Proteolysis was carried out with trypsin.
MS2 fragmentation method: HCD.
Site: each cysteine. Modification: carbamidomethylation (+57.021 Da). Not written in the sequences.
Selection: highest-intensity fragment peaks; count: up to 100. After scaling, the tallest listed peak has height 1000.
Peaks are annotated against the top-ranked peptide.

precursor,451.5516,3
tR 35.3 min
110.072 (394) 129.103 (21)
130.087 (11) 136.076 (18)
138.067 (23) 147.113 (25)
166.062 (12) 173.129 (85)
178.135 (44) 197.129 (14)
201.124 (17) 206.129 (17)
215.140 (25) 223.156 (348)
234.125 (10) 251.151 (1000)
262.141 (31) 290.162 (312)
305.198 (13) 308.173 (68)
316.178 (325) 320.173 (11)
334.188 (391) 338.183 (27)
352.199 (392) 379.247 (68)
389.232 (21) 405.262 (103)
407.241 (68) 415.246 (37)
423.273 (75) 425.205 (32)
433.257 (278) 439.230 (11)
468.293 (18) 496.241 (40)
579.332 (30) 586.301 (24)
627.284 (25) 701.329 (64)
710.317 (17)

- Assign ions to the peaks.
  y1 at 147.11, y2 at 262.14, y3 at 425.21, y4 at 496.24, y5 at 627.28, b2 at 251.15, b3 at 352.20, b5 at 579.33, b5^2 at 290.16, y1-H2O at 129.10, y1-NH3 at 130.09, y6-CH4SO at 710.32, b3-H2O at 334.19, b4-H2O at 433.26, a2 at 223.16, internal TV-CO at 173.13, internal LT-H2O at 197.13, internal TV at 201.12, internal LT at 215.14, immonium H at 110.07, immonium Y at 136.08

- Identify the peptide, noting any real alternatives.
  {"HLTVQM[+15.9949]MAYDK": "95%"}

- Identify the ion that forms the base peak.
  That's b2 at m/z 251.151, in other words the first 2 residues (HL), charge 1+.